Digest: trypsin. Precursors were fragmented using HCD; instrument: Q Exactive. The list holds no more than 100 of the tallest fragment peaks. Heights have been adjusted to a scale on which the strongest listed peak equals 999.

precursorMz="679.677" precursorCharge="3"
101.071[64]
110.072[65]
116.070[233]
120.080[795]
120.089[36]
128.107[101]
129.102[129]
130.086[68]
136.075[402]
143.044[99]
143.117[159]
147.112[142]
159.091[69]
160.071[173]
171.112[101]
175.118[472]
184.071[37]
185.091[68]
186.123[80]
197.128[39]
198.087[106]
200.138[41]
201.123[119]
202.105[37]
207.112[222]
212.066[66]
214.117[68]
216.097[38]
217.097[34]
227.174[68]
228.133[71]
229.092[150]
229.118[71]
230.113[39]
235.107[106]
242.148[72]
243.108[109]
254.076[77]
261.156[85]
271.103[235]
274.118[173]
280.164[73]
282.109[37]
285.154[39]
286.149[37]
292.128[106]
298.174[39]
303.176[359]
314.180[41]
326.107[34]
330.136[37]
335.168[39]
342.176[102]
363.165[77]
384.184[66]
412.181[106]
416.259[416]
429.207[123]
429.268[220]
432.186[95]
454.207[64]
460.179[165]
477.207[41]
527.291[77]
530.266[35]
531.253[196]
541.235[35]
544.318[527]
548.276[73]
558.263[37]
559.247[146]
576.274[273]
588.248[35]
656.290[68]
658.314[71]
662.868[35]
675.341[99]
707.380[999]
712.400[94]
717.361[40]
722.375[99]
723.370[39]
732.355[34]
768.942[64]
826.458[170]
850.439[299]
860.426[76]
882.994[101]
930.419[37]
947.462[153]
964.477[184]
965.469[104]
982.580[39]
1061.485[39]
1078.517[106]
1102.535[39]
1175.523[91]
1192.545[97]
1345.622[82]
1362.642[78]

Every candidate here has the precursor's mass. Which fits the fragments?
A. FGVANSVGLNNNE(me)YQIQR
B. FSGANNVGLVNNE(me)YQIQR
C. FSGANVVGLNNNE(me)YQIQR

C, i.e. FSGANVVGLNNNE(me)YQIQR.

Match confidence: very likely
Labelled peaks:
y5	707.380
immonium F	120.080
y4	544.318
y1	175.118
y3	416.259
immonium Y	136.075
y2	303.176
y6	850.439
b6	576.274
a2	207.112
y8-NH3^2	531.253
y7	964.477
b3-H2O	274.118
b5-NH3	460.179
internal GL-CO	143.117
y7-NH3	947.462
internal NN	229.092
b6-NH3	559.247
internal GAN	243.108
b2	235.107
y8	1078.517
internal SGA-H2O	198.087
b3	292.128
internal LNN	342.176
internal GL	171.112
y12-H2O^2	722.375
b7	675.341
y9-NH3	1175.523
internal NV-CO	186.123
b4	363.165
y4-NH3	527.291
a6	548.276
internal QI	242.148
b7-NH3	658.314
internal LN	228.133
internal NV	214.117
immonium Q	101.071
b5	477.207
internal LN-CO	200.138
y8-NH3	1061.485
a4	335.168
internal ANV	285.154
internal SGA	216.097
y2-NH3	286.149
b6-H2O	558.263
b2-H2O	217.097
b8	732.355